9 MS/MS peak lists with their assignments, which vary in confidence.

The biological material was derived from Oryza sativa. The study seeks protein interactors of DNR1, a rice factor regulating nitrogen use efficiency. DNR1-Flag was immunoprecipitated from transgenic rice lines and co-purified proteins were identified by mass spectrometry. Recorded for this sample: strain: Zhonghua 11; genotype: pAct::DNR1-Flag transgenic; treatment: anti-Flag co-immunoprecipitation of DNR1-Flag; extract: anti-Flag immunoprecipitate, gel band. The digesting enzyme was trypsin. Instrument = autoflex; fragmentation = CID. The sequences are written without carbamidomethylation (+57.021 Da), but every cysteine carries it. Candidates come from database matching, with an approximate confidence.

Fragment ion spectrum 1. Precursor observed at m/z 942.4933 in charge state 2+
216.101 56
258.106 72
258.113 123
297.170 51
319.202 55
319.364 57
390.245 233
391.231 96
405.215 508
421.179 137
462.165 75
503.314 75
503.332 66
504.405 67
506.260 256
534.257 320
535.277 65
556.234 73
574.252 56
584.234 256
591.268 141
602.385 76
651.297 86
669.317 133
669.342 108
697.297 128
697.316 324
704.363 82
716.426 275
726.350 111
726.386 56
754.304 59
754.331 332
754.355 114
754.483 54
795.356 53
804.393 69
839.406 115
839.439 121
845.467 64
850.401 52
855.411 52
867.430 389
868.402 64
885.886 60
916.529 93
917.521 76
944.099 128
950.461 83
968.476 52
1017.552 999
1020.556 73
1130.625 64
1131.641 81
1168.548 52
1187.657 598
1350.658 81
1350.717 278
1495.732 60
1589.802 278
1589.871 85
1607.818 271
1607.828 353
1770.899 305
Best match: IYQEYGITAENVIATAK (prob. 99%)
Monoisotopic mass: 1882.9676 Da
Precursor error: +2.3 ppm
Cleavages seen: 13 of 16
Precursor neutral mass: 1882.972 Da
Annotated peaks: int. QE at 258.106, y3 at 319.202, b3 at 405.215, y5 at 503.314, a4 at 506.260, b4 at 534.257, int. YQEY at 584.234, y6 at 602.385, a5 at 669.317, b5 at 697.316, y7 at 716.426, b6 at 754.331, y8 at 845.467, b7-NH3 at 850.401, b7 at 867.430, b8-H2O at 950.461, b8 at 968.476, y10 at 1017.552, y11 at 1130.625, b10 at 1168.548, y12 at 1187.657, y13 at 1350.717, y15-H2O at 1589.802, y15 at 1607.828, y16 at 1770.899

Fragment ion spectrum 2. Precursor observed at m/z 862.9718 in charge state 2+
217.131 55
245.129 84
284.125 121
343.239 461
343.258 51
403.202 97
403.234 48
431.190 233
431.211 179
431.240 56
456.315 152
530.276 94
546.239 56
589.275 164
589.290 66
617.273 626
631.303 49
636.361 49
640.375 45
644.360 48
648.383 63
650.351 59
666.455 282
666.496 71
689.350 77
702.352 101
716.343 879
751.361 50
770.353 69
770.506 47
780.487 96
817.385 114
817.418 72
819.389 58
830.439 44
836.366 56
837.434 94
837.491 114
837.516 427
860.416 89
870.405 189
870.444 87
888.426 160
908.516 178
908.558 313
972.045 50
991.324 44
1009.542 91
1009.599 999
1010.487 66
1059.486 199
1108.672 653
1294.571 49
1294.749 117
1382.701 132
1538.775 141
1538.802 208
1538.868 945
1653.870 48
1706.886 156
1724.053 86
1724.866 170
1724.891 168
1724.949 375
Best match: ADPFWVTAGNPLLPVK (prob. 99%)
Monoisotopic mass: 1723.9297 Da
Precursor error: -0.4 ppm
Cleavages seen: 12 of 15
Precursor neutral mass: 1723.929 Da
Annotated peaks: int. PF-CO at 217.131, int. PF at 245.129, b3 at 284.125, y3 at 343.239, b4 at 431.190, y4 at 456.315, int. PFWV at 530.276, a5 at 589.275, b5 at 617.273, y6 at 666.455, b6 at 716.343, y7 at 780.487, b7 at 817.385, y8 at 837.516, b8-H2O at 870.405, b8 at 888.426, y9 at 908.558, y10 at 1009.599, b10 at 1059.486, y11 at 1108.672, y12 at 1294.749, b13 at 1382.701, y14 at 1538.868, y15 at 1653.870

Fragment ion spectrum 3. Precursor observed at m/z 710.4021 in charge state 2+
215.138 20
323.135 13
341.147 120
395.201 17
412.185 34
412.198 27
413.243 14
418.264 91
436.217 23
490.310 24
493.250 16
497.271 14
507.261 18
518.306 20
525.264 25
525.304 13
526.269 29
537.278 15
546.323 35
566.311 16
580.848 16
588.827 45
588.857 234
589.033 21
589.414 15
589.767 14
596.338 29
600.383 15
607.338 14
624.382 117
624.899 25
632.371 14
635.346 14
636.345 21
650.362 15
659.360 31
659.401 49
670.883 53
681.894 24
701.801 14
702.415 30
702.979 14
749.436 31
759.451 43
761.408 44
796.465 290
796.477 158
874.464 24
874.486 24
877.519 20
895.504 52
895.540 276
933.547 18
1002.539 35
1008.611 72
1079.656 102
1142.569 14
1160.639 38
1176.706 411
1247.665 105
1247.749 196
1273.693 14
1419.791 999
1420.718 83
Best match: GDAPAIVHLQSAIK (prob. 99%)
Monoisotopic mass: 1418.7882 Da
Precursor error: +1.0 ppm
Cleavages seen: 11 of 13
Protein match: Superoxide dismutase [Mn], mitochondrial (SODA, Q43008)
Precursor neutral mass: 1418.790 Da
Annotated peaks: b4-H2O at 323.135, b4 at 341.147, b5 at 412.185, y4 at 418.264, b10-NH3^2+ at 493.250, a6 at 497.271, b6-H2O at 507.261, int. PAIVH at 518.306, b6 at 525.264, y5 at 546.323, y11^2+ at 588.857, y12^2+ at 624.382, y6 at 659.401, y13^2+ at 681.894, b8 at 761.408, y7 at 796.465, b9 at 874.486, y8-H2O at 877.519, y8 at 895.540, b10 at 1002.539, y9 at 1008.611, y10 at 1079.656, y11 at 1176.706, y12 at 1247.749, b13 at 1273.693, precursor at 1419.791

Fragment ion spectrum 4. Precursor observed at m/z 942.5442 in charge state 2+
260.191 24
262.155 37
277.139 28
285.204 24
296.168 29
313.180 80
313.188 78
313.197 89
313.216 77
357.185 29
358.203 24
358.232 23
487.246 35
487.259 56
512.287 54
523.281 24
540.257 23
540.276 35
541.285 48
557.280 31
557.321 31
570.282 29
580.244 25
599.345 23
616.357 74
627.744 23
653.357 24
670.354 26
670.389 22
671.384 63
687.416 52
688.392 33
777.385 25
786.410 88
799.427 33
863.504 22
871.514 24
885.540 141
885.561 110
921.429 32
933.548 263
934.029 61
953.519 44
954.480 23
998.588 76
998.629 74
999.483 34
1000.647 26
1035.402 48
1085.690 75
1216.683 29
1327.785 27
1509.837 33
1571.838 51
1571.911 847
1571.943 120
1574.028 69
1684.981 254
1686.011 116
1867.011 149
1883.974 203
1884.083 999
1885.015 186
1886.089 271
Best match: QAIPFLESLVVADVAALK (prob. 99%)
Monoisotopic mass: 1883.0768 Da
Precursor error: -1.6 ppm
Cleavages seen: 9 of 17
Precursor neutral mass: 1883.074 Da
Annotated peaks: b3 at 313.188, int. PFLE at 487.259, b5-NH3 at 540.276, y6-NH3 at 599.345, y6 at 616.357, b6-NH3 at 653.357, b6 at 670.389, y7 at 687.416, b7 at 799.427, y9 at 885.540, precursor-H2O^2+ at 933.548, precursor-NH3^2+ at 934.029, y10 at 998.629, y13 at 1327.785, y15 at 1571.911, y16 at 1684.981, precursor at 1884.083

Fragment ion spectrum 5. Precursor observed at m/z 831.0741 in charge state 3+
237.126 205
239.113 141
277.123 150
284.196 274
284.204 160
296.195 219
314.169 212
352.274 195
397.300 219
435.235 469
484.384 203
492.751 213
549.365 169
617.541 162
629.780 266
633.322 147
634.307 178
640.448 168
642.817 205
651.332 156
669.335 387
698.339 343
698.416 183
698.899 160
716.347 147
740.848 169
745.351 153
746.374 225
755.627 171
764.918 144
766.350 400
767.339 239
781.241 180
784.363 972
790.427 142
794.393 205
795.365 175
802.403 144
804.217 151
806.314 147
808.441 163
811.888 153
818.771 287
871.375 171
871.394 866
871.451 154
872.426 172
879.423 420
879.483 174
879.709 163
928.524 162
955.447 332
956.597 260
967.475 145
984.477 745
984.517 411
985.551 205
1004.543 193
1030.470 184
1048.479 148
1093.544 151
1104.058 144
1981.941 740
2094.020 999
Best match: M[+15.9949]LVYQDLLTGDELLSDSFPYR (prob. 90%)
Monoisotopic mass: 2490.1988 Da
Precursor error: +0.7 ppm
Cleavages seen: 7 of 20
Protein match: Translationally-controlled tumor protein homolog (TCTP, P35681)
Precursor neutral mass: 2490.200 Da
Annotated peaks: b3-CH4SO at 296.195, y3 at 435.235, y5-H2O at 651.332, y5 at 669.335, b6 at 766.350, y6-NH3 at 767.339, y6 at 784.363, y7 at 871.394, b7 at 879.423, y8 at 984.477

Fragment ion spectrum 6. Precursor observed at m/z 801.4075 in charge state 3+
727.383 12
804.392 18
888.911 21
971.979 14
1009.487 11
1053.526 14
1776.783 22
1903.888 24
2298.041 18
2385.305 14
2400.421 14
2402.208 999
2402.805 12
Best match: ALLSLKDGAPDSFHFVEDWVR (prob. 60%)
Precursor neutral mass: 2401.201 Da
Annotated peaks: y15^2+ at 888.911, b18^2+ at 971.979, y17^2+ at 1009.487, y15 at 1776.783, precursor at 2402.208

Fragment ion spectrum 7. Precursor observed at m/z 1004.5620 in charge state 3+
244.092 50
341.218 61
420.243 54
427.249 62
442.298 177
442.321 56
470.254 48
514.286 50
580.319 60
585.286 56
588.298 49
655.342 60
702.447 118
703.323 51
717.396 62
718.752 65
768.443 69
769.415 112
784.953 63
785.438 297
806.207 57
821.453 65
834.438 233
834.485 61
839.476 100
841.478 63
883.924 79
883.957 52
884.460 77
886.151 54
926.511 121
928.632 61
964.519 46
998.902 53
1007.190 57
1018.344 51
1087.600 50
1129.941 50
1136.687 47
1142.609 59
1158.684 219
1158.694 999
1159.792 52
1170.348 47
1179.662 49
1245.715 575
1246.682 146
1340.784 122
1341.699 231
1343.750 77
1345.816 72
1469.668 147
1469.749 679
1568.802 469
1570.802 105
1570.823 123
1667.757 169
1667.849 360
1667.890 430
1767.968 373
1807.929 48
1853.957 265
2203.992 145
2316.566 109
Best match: ILNEGQIASTDVVEVVVSPPYVFLPVVK (prob. 90%)
Monoisotopic mass: 3010.6631 Da
Precursor error: +0.4 ppm
Cleavages seen: 12 of 27
Precursor neutral mass: 3010.664 Da
Annotated peaks: int. NE at 244.092, b3 at 341.218, y4 at 442.298, b4 at 470.254, b6 at 655.342, y6 at 702.447, int. PPYVFL at 717.396, b8-H2O at 821.453, b8 at 839.476, b9 at 926.511, precursor-NH3^3+ at 998.902, y10 at 1158.694, y11 at 1245.715, b14 at 1469.749, b15 at 1568.802, b16 at 1667.890, b18 at 1853.957

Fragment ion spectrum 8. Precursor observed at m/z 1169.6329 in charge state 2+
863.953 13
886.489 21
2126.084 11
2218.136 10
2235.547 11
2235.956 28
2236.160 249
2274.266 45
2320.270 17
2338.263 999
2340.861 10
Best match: LVSVVNPGNPSGAFIPKPM[+15.9949]LER (prob. 60%)
Precursor neutral mass: 2337.251 Da
Annotated peaks: y16^2+ at 863.953, y7 at 886.489, y20 at 2126.084, precursor at 2338.263

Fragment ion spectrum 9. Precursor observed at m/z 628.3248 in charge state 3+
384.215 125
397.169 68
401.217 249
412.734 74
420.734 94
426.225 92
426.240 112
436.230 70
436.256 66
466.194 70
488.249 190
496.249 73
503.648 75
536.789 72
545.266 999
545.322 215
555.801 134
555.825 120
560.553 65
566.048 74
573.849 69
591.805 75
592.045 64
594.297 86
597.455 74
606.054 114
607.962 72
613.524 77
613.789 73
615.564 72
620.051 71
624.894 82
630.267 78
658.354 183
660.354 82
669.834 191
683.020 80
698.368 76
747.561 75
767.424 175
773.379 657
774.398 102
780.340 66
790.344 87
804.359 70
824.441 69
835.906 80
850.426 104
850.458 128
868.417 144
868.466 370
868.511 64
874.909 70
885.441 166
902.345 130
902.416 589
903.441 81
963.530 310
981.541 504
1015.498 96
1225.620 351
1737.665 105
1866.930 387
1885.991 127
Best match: LTNRPNATIEDIGSPER (prob. 99%)
Monoisotopic mass: 1881.9545 Da
Precursor error: -1.0 ppm
Cleavages seen: 10 of 16
Protein match: Os01g0805300 protein (Os01g0805300, A0A0P0V9E9)
Precursor neutral mass: 1881.953 Da
Annotated peaks: b7^2+ at 384.215, y3 at 401.217, b8-NH3^2+ at 426.225, y4 at 488.249, y5 at 545.266, b10^2+ at 555.801, y11^2+ at 594.297, y6 at 658.354, b13^2+ at 698.368, b7 at 767.424, y7 at 773.379, b8-H2O at 850.458, b8 at 868.466, y16^2+ at 885.441, y8 at 902.416, b9-H2O at 963.530, b9 at 981.541, y9 at 1015.498, b11 at 1225.620